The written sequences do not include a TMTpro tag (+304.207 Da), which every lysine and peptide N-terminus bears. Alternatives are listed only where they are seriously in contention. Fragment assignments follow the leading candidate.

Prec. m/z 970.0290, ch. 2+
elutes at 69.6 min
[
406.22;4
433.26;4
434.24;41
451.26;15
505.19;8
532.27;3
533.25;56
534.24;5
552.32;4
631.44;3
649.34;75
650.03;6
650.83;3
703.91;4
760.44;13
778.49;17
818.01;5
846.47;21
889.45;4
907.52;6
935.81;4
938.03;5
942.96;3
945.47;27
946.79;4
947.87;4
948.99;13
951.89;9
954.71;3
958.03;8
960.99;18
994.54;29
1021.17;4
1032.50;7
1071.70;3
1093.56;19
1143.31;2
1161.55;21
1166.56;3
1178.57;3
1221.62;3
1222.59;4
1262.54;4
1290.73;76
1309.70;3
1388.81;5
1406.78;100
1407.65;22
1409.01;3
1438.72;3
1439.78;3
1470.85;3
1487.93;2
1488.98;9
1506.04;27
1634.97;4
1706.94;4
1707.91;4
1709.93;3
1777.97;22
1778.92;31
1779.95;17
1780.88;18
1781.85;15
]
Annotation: 451.26 = y1 +K | 552.32 = y2 +T | 649.34 = y3 +P | 778.49 = y4 +E | 907.52 = y5 +E | 994.54 = y6 +S | 1093.56 = y7 +V | 1222.59 = y8 +E | 1309.70 = y9 +S | 1406.78 = y10 +P | 703.91 = y10++ | 434.24 = b1 +E | 533.25 = b2 +V | 846.47 = b5 +PSE | 945.47 = b6 +V | 1032.50 = b7 +S | 1161.55 = b8 +E | 1290.73 = b9 +E | 433.26 = y1-H2O | 631.44 = y3-H2O | 760.44 = y4-H2O | 889.45 = y5-H2O | 1388.81 = y10-H2O | 1487.93 = y11-H2O | 1470.85 = b11-H2O | 406.22 = a1 | 505.19 = a2 | 1262.54 = a9 | 960.99 = precursor-H2O++ | 534.24 = b2 iso1 | 1407.65 = y10 iso1
Peptide: EVPSEVSEEPTK [confident, 99%]
Elemental formula: C72[13C]14H141N15[15N]4O30 | Monoisotopic mass: 1938.0443 Da | Intensity explained: 71% | Bonds covered: 11 of 11 | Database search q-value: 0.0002 | Residues whose order the peaks leave open: none

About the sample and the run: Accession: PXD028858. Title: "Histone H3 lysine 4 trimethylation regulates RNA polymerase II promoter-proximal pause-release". The sample was taken from Mus musculus. The sample: strain: E14 embryonic stem cells, DPY30-mAID; material: cells; extract: immunoprecipitate; mixed conditions: vehicle (DMSO) 0 h and auxin 8 h; anti-RNA polymerase II and IgG control pull-downs. Peptides were generated by digestion with trypsin. The instrument was Orbitrap Fusion Lumos, and the fragmentation method was CID. MS2 resolution: low (0.5 m/z tolerance).